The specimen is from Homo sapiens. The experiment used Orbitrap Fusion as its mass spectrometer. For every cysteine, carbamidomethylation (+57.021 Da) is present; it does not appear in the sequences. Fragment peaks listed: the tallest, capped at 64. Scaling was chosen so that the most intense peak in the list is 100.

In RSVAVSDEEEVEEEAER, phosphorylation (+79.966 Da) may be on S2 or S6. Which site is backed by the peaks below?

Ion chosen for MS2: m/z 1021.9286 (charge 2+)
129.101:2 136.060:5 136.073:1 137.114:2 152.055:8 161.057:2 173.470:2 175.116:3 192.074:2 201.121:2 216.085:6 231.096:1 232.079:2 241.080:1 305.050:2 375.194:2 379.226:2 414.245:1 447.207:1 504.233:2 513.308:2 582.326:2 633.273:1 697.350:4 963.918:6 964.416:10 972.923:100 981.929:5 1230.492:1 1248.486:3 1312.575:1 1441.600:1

When tested against b(4) at 414.245 and b(5) at 513.308, the placement at S6 holds and the placement at S2 does not. Answer: S6 (RSVAVS[Phospho]DEEEVEEEAER).

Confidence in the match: 98%
Peak annotations:
y(1) 175.116
y(3) 375.194
b(4) 414.245
y(4) 504.233
b(5) 513.308
b(6)-H3PO4 582.326
y(5) 633.273
b(7)-H3PO4 697.350
precursor-H3PO4++ 972.923
y(10)-H2O 1230.492
b(12)-H3PO4 1312.575